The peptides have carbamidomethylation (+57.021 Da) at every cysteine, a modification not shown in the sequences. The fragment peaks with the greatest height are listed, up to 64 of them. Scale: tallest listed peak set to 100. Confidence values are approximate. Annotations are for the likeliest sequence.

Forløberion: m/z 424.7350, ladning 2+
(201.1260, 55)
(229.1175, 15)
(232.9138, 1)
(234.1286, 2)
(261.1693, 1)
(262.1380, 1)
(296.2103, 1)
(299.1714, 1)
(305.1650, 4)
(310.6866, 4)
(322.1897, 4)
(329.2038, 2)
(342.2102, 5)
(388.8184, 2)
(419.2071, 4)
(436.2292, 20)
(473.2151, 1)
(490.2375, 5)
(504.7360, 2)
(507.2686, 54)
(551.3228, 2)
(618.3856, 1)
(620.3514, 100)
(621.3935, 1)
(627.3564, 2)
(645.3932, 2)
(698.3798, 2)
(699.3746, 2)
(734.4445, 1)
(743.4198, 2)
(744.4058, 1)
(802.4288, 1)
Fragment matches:
322.19 → y2
436.23 → y3
507.27 → y4
620.35 → y5
229.12 → b2
305.17 → y2-NH3
419.21 → y3-NH3
490.24 → y4-NH3
201.13 → a2
299.17 → int. LAN
Plausible peptides:
* DLLANFR [0.98]
PTMs: none; Formula: C38H61N11O11; Source protein: Peptidase M20 dimerisation domain-containing protein (LOC118939547, A0A8K9UPL6); Position in protein: 67-73; Species: Oncorhynchus mykiss; Measured neutral mass: 847.455 Da; Residues the ladder does not order: D1-L2, F6-R7

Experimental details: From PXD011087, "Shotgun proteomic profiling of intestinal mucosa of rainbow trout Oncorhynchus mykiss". organism=Oncorhynchus mykiss. Experimental condition: material: posterior intestinal mucosa; treatment: mock exposure (sterile tryptic soya broth); time: 3 days post exposure; extract: FASP tryptic digest. The sample was digested using trypsin. The mass spectrometer was TripleTOF 5600.